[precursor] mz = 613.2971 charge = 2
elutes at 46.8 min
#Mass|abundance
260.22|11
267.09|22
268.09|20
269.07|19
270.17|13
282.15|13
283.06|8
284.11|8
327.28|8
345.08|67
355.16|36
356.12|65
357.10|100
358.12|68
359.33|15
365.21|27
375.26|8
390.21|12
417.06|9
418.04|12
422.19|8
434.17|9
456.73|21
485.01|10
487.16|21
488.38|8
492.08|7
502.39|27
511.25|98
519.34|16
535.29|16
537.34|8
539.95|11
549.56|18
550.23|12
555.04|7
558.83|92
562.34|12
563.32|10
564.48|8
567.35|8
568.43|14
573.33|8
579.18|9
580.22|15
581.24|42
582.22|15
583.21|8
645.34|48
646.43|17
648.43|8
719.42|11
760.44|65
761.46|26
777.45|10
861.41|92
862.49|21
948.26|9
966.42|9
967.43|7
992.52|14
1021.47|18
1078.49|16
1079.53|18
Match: FGC(+57.02)TDSAQVLK [99%]
Molecular formula: C52H84N14O18S
Calculated monoisotopic mass: 1224.5809 Da
Explained intensity: 39%
Observed mass: 1224.580 Da
Specificity: one end was not made by the enzyme
Stretches of unproven order: S6-A7, Q8-V9
Assignments: y(2) = 260.22 | y(4) = 487.16 | y(6) = 645.34 | y(7) = 760.44 | y(8) = 861.41 | y(9) = 1021.47 | y(9) 2+ = 511.25 | y(10) = 1078.49 | y(10) 2+ = 539.95 | b(3) = 365.21 | b(5) = 581.24 | b(9) = 966.42 | b(10) = 1079.53 | y(8)-H2O 2+ = 422.19 | b(9)-H2O = 948.26 | b(5) M+1 = 582.22 | y(6) M+1 = 646.43 | y(7) M+1 = 761.46 | y(8) M+1 = 862.49

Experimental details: The sample material stems from Arabidopsis thaliana. Recorded for this sample: strain: Col-0; material: whole seedlings; genotype: overexpression of GFP-MRF7; treatment: GFP-Trap pull-down; time: 2 weeks; medium: half-strength MS agar; extract: GFP-Trap co-immunoprecipitate, in-gel trypsin digest. Enzyme used for proteolysis: trypsin. Spectra from LTQ Orbitrap Velos, fragmentation method CID. Fragment m/z values are accurate only to about 0.5.